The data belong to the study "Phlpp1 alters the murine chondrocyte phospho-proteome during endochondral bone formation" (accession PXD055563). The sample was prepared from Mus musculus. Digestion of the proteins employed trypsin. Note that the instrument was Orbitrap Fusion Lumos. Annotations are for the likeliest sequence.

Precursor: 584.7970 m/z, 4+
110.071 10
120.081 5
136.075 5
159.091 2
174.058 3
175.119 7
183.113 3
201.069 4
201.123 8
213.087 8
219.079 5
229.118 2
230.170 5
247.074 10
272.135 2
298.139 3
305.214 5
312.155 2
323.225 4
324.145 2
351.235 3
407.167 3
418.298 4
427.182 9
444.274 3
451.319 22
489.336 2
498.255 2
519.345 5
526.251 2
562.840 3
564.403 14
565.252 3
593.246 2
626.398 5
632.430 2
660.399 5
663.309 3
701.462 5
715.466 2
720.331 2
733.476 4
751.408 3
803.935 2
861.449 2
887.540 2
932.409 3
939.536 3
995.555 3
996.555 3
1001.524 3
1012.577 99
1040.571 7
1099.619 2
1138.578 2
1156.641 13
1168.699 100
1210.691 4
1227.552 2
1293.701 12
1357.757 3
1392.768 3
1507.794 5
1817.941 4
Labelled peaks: {"451.319": "y1 +K[TMTpro]", "564.403": "y2 +L", "701.462": "y3 +H", "351.235": "y3^2", "887.540": "y4 +W", "444.274": "y4^2", "1099.619": "y6 +PD", "1156.641": "y7 +G", "1293.701": "y8 +H", "1392.768": "y9 +V", "1507.794": "y10 +D", "803.935": "y11^2 +V", "861.449": "y12^2 +D", "247.074": "b2 +MD", "219.079": "a2", "312.155": "internal-PDV", "407.167": "internal-HGPD", "427.182": "internal-PDVD", "526.251": "internal-PDVDV", "663.309": "internal-PDVDVH", "110.071": "immonium H", "159.091": "immonium W", "305.214": "cleaved tag"}
Best match: MDISAPDVDVHGPDWHLK[TMTpro]
Confidence: secure
Bonds covered: 12 of 17; Source protein: AHNAK nucleoprotein (Ahnak, E9Q616); Position in protein: 3948-3965; Observed mass: 2335.159 Da